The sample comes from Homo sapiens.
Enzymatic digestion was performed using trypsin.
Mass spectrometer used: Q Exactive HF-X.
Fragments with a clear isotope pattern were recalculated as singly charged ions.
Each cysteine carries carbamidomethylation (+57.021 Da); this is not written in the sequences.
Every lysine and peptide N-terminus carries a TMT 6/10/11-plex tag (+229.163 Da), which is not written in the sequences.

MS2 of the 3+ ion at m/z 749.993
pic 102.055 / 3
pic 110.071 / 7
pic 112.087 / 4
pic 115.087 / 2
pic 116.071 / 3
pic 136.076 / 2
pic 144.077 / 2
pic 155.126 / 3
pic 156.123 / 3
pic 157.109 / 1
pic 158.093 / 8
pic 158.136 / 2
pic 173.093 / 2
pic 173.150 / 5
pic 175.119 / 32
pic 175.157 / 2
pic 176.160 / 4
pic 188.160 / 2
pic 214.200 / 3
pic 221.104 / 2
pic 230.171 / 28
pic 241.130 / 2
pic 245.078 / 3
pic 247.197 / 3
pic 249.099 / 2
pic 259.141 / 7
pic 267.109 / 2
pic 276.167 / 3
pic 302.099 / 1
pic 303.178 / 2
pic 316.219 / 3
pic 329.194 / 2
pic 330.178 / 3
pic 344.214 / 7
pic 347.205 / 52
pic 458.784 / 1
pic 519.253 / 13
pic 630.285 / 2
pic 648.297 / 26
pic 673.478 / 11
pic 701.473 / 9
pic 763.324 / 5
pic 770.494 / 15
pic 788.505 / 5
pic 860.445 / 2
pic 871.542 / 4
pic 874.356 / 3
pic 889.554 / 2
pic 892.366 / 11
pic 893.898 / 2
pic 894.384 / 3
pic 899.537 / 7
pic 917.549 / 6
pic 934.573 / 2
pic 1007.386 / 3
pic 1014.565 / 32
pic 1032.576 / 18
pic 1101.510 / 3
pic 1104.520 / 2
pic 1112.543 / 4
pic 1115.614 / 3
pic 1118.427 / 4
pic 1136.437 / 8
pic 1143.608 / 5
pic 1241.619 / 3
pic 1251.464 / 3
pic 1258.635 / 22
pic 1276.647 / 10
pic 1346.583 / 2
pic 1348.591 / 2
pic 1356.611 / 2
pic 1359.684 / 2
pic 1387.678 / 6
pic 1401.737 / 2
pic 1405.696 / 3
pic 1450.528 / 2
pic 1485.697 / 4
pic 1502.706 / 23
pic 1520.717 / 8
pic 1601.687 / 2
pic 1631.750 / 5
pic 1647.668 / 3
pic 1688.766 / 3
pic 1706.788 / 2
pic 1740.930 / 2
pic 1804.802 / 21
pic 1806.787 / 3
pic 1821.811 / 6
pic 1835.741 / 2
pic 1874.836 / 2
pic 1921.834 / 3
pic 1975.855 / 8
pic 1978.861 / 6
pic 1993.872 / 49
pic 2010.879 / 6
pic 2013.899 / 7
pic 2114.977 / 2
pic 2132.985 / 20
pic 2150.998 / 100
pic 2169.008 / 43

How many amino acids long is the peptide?
The peptide is 15 residues long.

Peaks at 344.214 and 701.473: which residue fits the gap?
Between the peaks lies a gap of 357.259, matching lysine (K) with a TMT 6/10/11-plex tag, for which the residue mass is 357.258.

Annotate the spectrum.
y1 +R: 175.119
y2 +T: 276.167
y3 +A: 347.205
y5 +GD: 519.253
y6 +E: 648.297
y7 +D: 763.324
y8 +E: 892.366
y9 +D: 1007.386
y10 +E: 1136.437
y11 +D: 1251.464
b1 +N: 344.214
b2 +K: 701.473
b5 +S(+79.97)ED: 1112.543
b7 +ED: 1356.611
y1-H2O: 157.109
y1-NH3: 158.093
y2-NH3: 259.141
y3-H2O: 329.194
y3-NH3: 330.178
y6-H2O: 630.285
y8-H2O: 874.356
y10-H2O: 1118.427
y14-H3PO4: 1806.787
b3-H3PO4: 770.494
b4-H3PO4: 899.537
b5-H3PO4: 1014.565
b6-H3PO4: 1143.608
b7-H3PO4: 1258.635
b8-H3PO4: 1387.678
b9-H3PO4: 1502.706
b10-H3PO4: 1631.750
b11-H3PO4: 1688.766
b13-H3PO4: 1874.836
a1: 316.219
a2: 673.478
int AT: 173.093
int ED: 245.078
int DEG: 302.099
immonium E: 102.055
immonium R-NH3: 112.087
cleaved tag: 230.171

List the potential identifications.
NKS(+79.97)EDEDEDEGDATR
Probability correct: 99%
Alternative assignments: none in contention

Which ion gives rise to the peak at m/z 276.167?
m/z 276.167 corresponds to y2, i.e. the last 2 residues (TR), charge 1+.